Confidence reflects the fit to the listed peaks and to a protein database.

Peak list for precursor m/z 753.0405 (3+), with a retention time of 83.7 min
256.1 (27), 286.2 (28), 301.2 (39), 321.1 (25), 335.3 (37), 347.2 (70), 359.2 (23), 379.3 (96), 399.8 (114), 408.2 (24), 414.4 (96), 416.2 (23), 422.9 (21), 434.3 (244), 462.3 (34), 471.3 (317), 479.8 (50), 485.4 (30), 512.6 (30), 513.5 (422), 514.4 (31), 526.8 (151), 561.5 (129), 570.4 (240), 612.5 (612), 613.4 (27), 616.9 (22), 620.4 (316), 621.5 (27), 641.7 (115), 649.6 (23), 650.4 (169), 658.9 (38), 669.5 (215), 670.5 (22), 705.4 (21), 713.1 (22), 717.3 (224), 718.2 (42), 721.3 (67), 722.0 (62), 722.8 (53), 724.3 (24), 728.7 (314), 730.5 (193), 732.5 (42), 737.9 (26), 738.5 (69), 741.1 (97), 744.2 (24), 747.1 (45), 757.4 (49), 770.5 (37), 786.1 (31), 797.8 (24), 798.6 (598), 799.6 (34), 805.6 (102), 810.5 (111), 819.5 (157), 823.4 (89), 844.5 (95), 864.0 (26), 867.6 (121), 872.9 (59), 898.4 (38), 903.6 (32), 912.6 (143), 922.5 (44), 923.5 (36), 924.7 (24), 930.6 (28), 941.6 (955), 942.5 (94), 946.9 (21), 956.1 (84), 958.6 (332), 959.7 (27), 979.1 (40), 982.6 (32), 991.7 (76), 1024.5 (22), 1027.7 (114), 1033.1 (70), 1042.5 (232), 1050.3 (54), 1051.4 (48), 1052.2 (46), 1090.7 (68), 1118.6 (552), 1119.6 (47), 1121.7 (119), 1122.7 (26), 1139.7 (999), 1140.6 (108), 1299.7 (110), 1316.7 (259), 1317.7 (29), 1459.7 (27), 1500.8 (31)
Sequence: (+229.16)-ALVVGEC(+57.02)C(+57.02)PTPSHWSATR
Confidence: confident
Formula: C94[13C]4H154N27[15N]O29S2; Theoretical neutral mass: 2256.0982 Da; Error: +0.6 ppm; Matched intensity: 77%; Bonds covered: 15 of 17; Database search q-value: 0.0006; Protein: Multifunctional protein CAD (CAD, P27708); Specificity: one end was not made by the enzyme; Residues whose order the peaks leave open: P9-T10, T17-R18
Annotated peaks:
- 1139.7: y10
- 941.6: y8
- 612.5: b4
- 798.6: b6
- 1118.6: b8
- 513.5: b3
- 958.6: b7
- 471.3: y8^2
- 620.4: y5
- 1316.7: b10
- 434.3: y4
- 570.4: y10^2
- 1042.5: y9 or b17^2
- 669.5: b5
- 730.5: y12^2
- 650.4: y11^2
- 819.5: b13^2
- 912.6: b14^2
- 561.5: y10-H2O^2
- 1121.7: y10-H2O
- 399.8: b6^2
- 810.5: b13-H2O^2
- 1299.7: y11
- 1140.6: y10 isotope
- 379.3: y6^2
- 414.4: b2
- 844.5: y7
- 942.5: y8 isotope
- 823.4: y14^2
- 956.1: b15^2
- 991.7: b16^2
- 872.9: y15^2
- 757.4: y6
- 1119.6: b8 isotope
- 922.5: y16^2
- 979.1: y17^2
- 301.2: b1
- 658.9: b10^2
- 770.5: a6
- 799.6: b6 isotope
- 1500.8: b12
- 514.4: b3 isotope
- 485.4: a3
- 1317.7: b10 isotope
- 930.6: a7
- 621.5: y5 isotope
- 959.7: b7 isotope
- 613.4: b4 isotope
- 1459.7: y12
- 1122.7: y10-H2O isotope
- 670.5: b5 isotope

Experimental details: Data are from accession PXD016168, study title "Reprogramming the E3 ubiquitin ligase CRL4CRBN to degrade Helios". Sampled organism(s): Homo sapiens. The sample: run type: fraction series; strain: Jurkat; material: cells; health: T-cell acute lymphoblastic leukemia cell line; time: 4 hours; tmt channels: vehicle (DMSO) x3, ALV1 1 µM, ALV2 1 µM; fraction: 19. The protease here was trypsin. Run on Orbitrap Fusion Lumos, fragmented with CID. Fragments were measured at unit resolution, so match them within 0.5 m/z.